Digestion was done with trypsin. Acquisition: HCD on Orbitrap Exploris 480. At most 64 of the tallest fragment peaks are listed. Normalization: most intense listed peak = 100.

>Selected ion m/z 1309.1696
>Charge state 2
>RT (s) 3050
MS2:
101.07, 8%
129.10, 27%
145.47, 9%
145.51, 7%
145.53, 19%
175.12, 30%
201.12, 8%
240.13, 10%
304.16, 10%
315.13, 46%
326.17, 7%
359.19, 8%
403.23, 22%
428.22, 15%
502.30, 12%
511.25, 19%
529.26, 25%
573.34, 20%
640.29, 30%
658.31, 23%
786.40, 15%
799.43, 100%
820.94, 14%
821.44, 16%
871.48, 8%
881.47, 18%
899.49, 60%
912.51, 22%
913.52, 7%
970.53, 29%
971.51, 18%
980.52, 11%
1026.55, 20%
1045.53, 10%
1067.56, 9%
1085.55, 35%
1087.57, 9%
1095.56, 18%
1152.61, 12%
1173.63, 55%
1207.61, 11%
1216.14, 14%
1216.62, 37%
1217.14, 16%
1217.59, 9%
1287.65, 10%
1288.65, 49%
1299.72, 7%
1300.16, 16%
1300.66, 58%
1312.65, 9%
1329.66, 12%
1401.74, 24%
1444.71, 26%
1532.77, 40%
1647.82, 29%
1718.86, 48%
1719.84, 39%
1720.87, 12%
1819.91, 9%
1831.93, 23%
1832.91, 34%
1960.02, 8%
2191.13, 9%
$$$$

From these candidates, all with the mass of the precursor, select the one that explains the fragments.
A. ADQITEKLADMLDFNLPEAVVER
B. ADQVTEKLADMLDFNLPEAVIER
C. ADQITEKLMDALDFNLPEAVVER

Answer: A, ADQITEKLADMLDFNLPEAVVER.

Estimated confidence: confident, 99%
Peak annotations:
- imm Q, 101.07
- y1, 175.12
- y2, 304.16
- b3, 315.13
- internal TEK, 359.19
- y3, 403.23
- b4, 428.22
- y4, 502.30
- b5-H2O, 511.25
- b5, 529.26
- y5, 573.34
- b6-H2O, 640.29
- b6, 658.31
- b7, 786.40
- y7, 799.43
- a8, 871.48
- b8-H2O, 881.47
- b8, 899.49
- y8, 912.51
- b9, 970.53
- y17-H2O²⁺, 971.51
- y17²⁺, 980.52
- y9, 1026.55
- b10-H2O, 1067.56
- b10, 1085.55
- y19²⁺, 1095.56
- y10, 1173.63
- y21-NH3²⁺, 1207.61
- y21²⁺, 1216.14
- y11, 1288.65
- prec-H2O²⁺, 1300.16
- prec-NH3²⁺, 1300.66
- b12-NH3, 1312.65
- b12, 1329.66
- y12, 1401.74
- b13, 1444.71
- y13, 1532.77
- y14, 1647.82
- y15, 1718.86
- y16, 1831.93
- y17, 1960.02